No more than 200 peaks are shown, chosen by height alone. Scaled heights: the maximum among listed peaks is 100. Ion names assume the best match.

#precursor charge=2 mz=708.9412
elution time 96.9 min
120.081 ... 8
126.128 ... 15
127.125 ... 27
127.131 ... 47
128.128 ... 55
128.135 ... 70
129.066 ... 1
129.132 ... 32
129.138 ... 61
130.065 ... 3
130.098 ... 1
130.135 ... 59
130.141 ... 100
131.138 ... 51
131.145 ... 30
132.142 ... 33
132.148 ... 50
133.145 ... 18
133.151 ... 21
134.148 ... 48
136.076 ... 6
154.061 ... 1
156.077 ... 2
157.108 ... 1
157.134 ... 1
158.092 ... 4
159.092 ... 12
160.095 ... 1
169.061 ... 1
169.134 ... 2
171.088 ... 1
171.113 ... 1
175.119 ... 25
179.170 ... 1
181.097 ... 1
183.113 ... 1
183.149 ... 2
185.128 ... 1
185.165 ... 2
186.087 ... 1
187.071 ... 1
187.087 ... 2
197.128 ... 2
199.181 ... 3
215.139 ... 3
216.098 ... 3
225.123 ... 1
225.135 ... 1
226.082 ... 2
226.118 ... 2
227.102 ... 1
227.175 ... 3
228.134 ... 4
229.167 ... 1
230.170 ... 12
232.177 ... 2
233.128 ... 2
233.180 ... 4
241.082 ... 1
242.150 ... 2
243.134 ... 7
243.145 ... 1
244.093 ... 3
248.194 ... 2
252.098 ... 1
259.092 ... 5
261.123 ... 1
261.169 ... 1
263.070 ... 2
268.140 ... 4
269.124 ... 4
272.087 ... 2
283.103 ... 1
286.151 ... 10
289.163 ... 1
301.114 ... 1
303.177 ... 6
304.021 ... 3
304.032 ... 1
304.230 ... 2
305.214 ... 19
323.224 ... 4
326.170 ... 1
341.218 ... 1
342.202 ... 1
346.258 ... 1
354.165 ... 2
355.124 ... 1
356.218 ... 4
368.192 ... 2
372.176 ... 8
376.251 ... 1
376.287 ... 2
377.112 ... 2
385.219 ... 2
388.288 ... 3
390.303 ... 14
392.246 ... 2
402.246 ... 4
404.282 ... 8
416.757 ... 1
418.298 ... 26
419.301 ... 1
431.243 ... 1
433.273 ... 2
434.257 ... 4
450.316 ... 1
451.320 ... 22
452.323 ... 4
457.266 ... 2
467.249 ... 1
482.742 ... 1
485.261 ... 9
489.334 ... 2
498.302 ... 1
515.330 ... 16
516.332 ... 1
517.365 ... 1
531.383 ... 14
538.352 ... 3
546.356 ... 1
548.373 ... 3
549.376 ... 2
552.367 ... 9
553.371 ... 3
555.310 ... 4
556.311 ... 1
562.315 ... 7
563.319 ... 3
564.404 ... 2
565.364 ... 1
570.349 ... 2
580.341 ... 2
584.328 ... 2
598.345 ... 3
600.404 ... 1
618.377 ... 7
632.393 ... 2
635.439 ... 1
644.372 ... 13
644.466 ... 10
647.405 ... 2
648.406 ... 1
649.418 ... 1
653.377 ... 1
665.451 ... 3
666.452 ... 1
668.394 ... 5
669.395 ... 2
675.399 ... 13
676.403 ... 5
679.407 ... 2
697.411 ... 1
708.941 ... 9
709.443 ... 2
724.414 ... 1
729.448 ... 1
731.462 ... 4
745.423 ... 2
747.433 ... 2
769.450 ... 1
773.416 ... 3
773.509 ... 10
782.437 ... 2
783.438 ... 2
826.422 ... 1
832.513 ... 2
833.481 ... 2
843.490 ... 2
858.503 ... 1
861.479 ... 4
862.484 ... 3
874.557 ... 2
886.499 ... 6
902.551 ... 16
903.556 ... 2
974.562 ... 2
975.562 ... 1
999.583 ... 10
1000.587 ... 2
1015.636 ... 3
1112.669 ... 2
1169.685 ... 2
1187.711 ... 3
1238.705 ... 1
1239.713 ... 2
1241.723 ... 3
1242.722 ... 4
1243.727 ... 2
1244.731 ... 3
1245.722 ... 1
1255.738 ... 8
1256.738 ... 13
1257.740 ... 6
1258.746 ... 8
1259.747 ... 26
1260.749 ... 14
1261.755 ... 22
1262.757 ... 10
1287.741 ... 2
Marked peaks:
tag reporter: 126.128
tag reporter: 127.125
tag reporter: 127.131
tag reporter: 128.128
tag reporter: 128.135
tag reporter: 129.132
tag reporter: 129.138
tag reporter: 130.135
tag reporter: 130.141
tag reporter: 131.138
tag reporter: 131.145
tag reporter: 132.142
tag reporter: 132.148
tag reporter: 133.145
tag reporter: 133.151
tag reporter: 134.148
y1-H2O: 157.108
y1-NH3: 158.092
y1: 175.119
y2-NH3: 286.151
y2: 303.177
cleaved tag: 305.214
LVQ internal: 341.218
ELV internal: 342.202
LEE-H2O internal: 354.165
LLE internal: 356.218
LEE internal: 372.176
y3-NH3: 385.219
a1: 390.303
y3: 402.246
b1: 418.298
b1 13C: 419.301
LLEE internal: 485.261
y4-NH3: 498.302
y4: 515.330
y4 13C: 516.332
b2: 531.383
y5: 644.372
b3: 644.466
parent^2: 708.941
parent^2 13C: 709.443
y6: 773.416
b4: 773.509
a5: 874.557
y7: 886.499
b5: 902.551
b5 13C: 903.556
y8: 999.583
y8 13C: 1000.587
b6: 1015.636
Sequence: (tmtpro)-ILLEELVQR (99%)
PTMs: a TMTpro tag on the N-terminus
Formula: C58[13C]7H114N14[15N]2O18
Calculated monoisotopic mass: 1415.8673 Da
Mass error: +0.4 ppm
Intensity explained: 67%
Backbone bonds with an ion: 8 of 8
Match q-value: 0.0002
Protein: RCG54731 (rCG_54731, A6KU28)
Order not fixed by the main ion series: none

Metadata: Organism: Rattus norvegicus. Digestion protease: trypsin. How were the spectra acquired? On Q Exactive HF, using HCD.